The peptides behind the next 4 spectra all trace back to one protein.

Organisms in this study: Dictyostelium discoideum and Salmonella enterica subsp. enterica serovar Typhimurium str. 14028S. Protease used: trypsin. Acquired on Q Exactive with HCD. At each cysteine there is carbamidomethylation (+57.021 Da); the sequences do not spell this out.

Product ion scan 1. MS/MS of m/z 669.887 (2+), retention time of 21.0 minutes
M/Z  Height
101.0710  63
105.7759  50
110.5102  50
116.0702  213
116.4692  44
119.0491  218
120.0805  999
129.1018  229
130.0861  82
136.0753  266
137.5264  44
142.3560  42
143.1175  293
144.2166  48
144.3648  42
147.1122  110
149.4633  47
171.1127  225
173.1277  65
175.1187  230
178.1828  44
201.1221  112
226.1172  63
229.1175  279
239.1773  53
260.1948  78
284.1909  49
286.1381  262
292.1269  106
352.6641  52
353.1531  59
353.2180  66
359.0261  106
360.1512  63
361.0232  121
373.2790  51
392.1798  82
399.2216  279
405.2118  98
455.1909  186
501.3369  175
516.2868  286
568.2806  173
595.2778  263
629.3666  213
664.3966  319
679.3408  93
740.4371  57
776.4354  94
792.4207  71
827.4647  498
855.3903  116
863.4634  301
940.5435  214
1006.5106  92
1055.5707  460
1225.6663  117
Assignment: LGIDLYYQLLK, 0.99
Fragment ions:
immonium Q: 101.07
y1-18: 129.10
y1-17: 130.09
immonium Y: 136.08
a2: 143.12
y1: 147.11
b2: 171.11
y2: 260.19
internal-GID: 286.14
y3: 373.28
internal-DLY: 392.18
b4: 399.22
internal-YQL: 405.21
internal-YYQ: 455.19
y4: 501.34
y5: 664.40
y6: 827.46
y7: 940.54
y8: 1055.57
y10: 1225.67

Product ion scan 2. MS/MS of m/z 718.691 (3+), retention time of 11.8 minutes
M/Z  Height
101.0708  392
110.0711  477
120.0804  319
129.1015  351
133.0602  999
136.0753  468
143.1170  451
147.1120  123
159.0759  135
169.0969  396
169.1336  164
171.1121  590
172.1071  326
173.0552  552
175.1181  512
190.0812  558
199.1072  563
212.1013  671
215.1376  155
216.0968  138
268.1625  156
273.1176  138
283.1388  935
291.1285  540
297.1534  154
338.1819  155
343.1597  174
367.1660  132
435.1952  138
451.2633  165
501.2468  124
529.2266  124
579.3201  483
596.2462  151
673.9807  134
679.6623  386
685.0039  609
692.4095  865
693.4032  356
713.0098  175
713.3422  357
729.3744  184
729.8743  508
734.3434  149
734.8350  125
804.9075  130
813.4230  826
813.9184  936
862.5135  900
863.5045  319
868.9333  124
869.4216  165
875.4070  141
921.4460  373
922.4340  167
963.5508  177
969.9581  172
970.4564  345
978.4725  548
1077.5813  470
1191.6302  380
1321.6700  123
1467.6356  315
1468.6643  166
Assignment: TPNSEPAHENNTGIIQLYR, 0.99
Fragment ions:
immonium Q: 101.07
immonium H: 110.07
immonium Y: 136.08
a2: 171.11
y1: 175.12
b2: 199.11
internal-NTG: 273.12
y2: 338.18
internal-EPAH: 435.20
y3: 451.26
b5: 529.23
y4: 579.32
b11(2+): 596.25
y18(3+): 685.00
y5: 692.41
precursor-17(3+): 713.01
precursor-17(3+) iso1: 713.34
y12(2+): 729.37
y14-17(2+): 804.91
y14(2+): 813.42
y14(2+) iso1: 813.92
y7: 862.51
y15-18(2+): 868.93
y15-17(2+): 869.42
y16(2+): 921.45
y8: 963.55
y17-17(2+): 969.96
y17-17(2+) iso1: 970.46
y17(2+): 978.47
y9: 1077.58
y10: 1191.63

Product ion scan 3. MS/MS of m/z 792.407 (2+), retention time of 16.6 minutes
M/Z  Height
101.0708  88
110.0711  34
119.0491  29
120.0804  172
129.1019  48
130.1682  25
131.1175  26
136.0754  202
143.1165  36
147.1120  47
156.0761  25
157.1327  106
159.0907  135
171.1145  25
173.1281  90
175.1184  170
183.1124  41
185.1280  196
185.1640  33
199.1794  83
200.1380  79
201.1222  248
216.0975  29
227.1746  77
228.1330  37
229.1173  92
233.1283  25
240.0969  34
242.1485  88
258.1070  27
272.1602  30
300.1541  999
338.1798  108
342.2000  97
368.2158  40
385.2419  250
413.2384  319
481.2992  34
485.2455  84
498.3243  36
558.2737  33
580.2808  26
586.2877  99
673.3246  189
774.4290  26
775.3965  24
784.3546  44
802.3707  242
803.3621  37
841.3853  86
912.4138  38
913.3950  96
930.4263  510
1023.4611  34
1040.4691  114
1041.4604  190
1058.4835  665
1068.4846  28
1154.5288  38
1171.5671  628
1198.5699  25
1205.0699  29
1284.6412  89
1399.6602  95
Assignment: LADILQQESTFYR, 0.99
Fragment ions:
immonium Q: 101.07
immonium F: 120.08
immonium Y: 136.08
a2: 157.13
y1: 175.12
b2: 185.13
internal-IL-28: 199.18
internal-DI-28: 201.12
internal-IL: 227.17
internal-DI: 229.12
internal-QE-18: 240.10
internal-LQ: 242.15
internal-QE: 258.11
a3: 272.16
b3: 300.15
y2: 338.18
internal-DIL: 342.20
a4: 385.24
b4: 413.24
y3: 485.25
y4: 586.29
y5: 673.32
y6-18: 784.35
y6: 802.37
y7-18: 912.41
y7-17: 913.40
y7: 930.43
y8-18: 1040.47
y8-17: 1041.46
y8: 1058.48
y9-17: 1154.53
y9: 1171.57
y10: 1284.64
y11: 1399.66

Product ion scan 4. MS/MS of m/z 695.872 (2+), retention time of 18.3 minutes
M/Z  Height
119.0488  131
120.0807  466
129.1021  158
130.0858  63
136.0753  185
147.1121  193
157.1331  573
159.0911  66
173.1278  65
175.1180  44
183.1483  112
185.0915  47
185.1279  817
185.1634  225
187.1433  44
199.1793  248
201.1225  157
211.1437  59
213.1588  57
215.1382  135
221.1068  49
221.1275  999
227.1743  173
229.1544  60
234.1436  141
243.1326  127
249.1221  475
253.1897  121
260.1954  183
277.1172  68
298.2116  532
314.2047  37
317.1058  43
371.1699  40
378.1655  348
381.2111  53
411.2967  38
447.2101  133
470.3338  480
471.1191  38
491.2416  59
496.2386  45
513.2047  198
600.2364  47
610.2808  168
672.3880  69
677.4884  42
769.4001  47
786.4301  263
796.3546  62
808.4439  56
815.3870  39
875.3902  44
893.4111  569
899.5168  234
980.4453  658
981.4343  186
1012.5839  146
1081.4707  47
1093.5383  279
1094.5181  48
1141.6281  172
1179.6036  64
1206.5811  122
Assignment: AIIISPWNDFSK, 0.99
Fragment ions:
immonium F: 120.08
y1-18: 129.10
y1-17: 130.09
y1: 147.11
a2: 157.13
immonium W: 159.09
internal-IS-28: 173.13
internal-SP: 185.09
b2: 185.13
internal-II-28: 199.18
internal-IS: 201.12
internal-II: 227.17
y2: 234.14
b3: 298.21
internal-IIS: 314.20
internal-SPW: 371.17
y3: 381.21
b4: 411.30
y7(2+): 447.21
y4: 496.24
internal-PWND: 513.20
y5: 610.28
y6: 796.35
y7: 893.41
y8: 980.45
y9: 1093.54

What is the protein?
SH3 domain-containing protein (docD, Q54PB7, Dictyostelium discoideum).